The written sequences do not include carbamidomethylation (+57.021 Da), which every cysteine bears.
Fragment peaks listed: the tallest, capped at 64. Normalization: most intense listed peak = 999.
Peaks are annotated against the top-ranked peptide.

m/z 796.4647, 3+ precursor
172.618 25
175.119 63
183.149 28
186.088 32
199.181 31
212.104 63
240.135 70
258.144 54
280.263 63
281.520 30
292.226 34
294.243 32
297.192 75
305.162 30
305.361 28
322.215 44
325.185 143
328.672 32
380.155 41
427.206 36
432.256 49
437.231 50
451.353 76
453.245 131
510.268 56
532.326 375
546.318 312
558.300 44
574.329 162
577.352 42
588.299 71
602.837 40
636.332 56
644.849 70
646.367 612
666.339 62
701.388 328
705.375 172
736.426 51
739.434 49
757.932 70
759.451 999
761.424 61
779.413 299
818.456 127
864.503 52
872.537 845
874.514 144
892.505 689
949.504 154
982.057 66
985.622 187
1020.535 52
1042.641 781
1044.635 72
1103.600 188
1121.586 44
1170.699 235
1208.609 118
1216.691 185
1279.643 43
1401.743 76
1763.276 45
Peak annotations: 759.45 is y6, 872.54 is y7, 1042.64 is y9, 892.51 is b7, 646.37 is y5, 532.33 is y4, 701.39 is b13^2, 779.41 is b6, 1170.70 is y10, 1103.60 is b10, 985.62 is y8, 1216.69 is b11, 325.19 is internal-LNP, 453.25 is internal-PGGLQ, 757.93 is b14^2, 175.12 is y1, 212.10 is internal-NP, 666.34 is b5, 510.27 is internal-PGGLQG, 437.23 is b3, 739.43 is y14-NH3^2, 186.09 is internal-QG, 305.16 is y2-NH3
Candidate peptides: {"IWHTQLLPGGLQGLILNPIFR as its M+1 isotope": "probable"}
Modifications: none
Theoretical neutral mass: 2385.3685 Da
Source protein: General transcription factor IIH subunit 4 (GTF2H4, Q92759)
Location: 95-115

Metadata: Source species: Homo sapiens. The sample: strain: U2OS; treatment: hydroxyurea; time: 2 h; extract: His10-SUMO-2 conjugate purification (denaturing). Enzyme used for proteolysis: trypsin. MS2 fragmentation method: HCD.